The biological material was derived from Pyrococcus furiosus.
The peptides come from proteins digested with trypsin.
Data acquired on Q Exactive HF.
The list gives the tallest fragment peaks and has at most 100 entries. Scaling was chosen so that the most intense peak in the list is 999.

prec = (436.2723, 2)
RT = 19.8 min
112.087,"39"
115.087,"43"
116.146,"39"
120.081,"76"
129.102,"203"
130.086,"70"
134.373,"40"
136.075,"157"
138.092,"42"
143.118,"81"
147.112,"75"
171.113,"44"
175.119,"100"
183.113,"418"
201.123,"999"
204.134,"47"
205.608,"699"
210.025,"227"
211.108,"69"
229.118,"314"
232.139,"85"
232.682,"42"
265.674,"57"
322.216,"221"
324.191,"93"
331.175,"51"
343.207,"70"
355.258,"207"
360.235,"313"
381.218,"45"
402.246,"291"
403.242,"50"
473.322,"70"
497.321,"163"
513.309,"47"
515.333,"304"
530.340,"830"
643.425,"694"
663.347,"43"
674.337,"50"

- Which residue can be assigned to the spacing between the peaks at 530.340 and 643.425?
  Measured gap 113.085 versus residue mass 113.084: a match to leucine or isoleucine (L/I).

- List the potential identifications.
  EVLGIGRK
ID confidence: firm

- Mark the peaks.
  112.087: Imm-R-NH3
129.102: y1-H2O
130.086: y1-NH3
143.118: int. LG-CO
147.112: y1
171.113: int. LG
201.123: a2
211.108: b2-H2O
229.118: b2
265.674: y5²⁺
322.216: y6²⁺
324.191: b3-H2O
343.207: y3-NH3
360.235: y3
473.322: y4
513.309: y5-NH3
530.340: y5
643.425: y6

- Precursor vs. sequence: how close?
  We calculate m/z 436.2716, so the error is +1.5 ppm.

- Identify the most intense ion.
  The peak at m/z 201.123 is assigned to a2, which represents the first 2 residues (EV), charge 1+, minus CO.

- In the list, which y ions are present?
  y1, y3, y4, y5 and y6.

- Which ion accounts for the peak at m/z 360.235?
  At m/z 360.235: y3, corresponding to the last 3 residues (GRK), charge 1+.